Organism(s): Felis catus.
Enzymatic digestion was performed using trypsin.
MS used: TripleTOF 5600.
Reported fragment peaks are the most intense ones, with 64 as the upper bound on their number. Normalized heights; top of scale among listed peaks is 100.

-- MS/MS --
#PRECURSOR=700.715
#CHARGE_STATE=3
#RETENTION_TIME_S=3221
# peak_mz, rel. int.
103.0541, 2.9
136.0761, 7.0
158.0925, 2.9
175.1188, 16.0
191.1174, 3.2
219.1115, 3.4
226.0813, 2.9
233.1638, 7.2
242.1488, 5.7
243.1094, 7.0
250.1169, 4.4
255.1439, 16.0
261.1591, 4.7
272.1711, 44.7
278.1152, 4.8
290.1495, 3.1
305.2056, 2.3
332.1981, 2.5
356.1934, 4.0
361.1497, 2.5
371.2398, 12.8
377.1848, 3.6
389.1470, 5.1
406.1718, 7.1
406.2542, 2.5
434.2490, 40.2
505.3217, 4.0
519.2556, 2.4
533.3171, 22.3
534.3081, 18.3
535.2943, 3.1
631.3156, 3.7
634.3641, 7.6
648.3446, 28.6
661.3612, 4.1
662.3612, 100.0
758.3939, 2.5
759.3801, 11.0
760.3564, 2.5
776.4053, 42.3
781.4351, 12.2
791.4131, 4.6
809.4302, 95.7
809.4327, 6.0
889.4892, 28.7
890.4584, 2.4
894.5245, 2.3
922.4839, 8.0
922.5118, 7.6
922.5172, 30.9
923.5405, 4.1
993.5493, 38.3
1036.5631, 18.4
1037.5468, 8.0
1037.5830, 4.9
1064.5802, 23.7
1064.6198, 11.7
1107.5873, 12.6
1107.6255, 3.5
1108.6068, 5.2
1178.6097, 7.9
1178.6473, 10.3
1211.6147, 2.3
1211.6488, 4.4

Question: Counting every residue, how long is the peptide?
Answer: Peptide length = 15 residues.

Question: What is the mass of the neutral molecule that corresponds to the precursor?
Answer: In daltons, 2099.123, from (m/z − 1.00728) × 3.

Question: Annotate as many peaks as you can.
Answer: 175.12 = y1 +R; 272.17 = y2 +P; 371.24 = y3 +V; 534.31 = y4 +Y; 648.34 = y5 +N; 776.41 = y6 +Q; 889.49 = y7 +L; 1036.56 = y8 +F; 1107.59 = y9 +A; 1178.65 = y10 +A; 434.25 = b1 +[iTRAQ8plex]-E; 533.32 = b2 +V; 662.36 = b3 +E; 809.43 = b4 +F; 922.52 = b5 +L; 993.55 = b6 +A; 1064.58 = b7 +A; 1211.65 = b8 +F; 158.09 = y1-NH3; 255.14 = y2-NH3; 631.32 = y5-NH3; 759.38 = y6-NH3; 791.41 = b4-H2O; 406.25 = a1; 505.32 = a2; 634.36 = a3; 781.44 = a4; 894.52 = a5; 191.12 = int AF-CO; 219.11 = int AF; 233.16 = int FL-CO; 242.15 = int LQ; 243.11 = int QN; 250.12 = int NY-CO; 261.16 = int FL; 278.12 = int NY; 290.15 = int AAF; 332.20 = int FLA; 356.19 = int LQN; 406.17 = int QNY; 519.26 = int LQNY; 136.08 = immonium Y

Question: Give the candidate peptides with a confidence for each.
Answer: [iTRAQ8plex]-EVEFLAAFLQNYVPR (confidence 0.99)

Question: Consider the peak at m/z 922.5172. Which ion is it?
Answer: The identity of the m/z 922.5172 peak is b5: the first 5 residues (EVEFL), charge 1+.

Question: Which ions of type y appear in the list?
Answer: y1, y2, y3, y4, y5, y6, y7, y8, y9 and y10.

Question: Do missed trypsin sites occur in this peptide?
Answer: None were missed.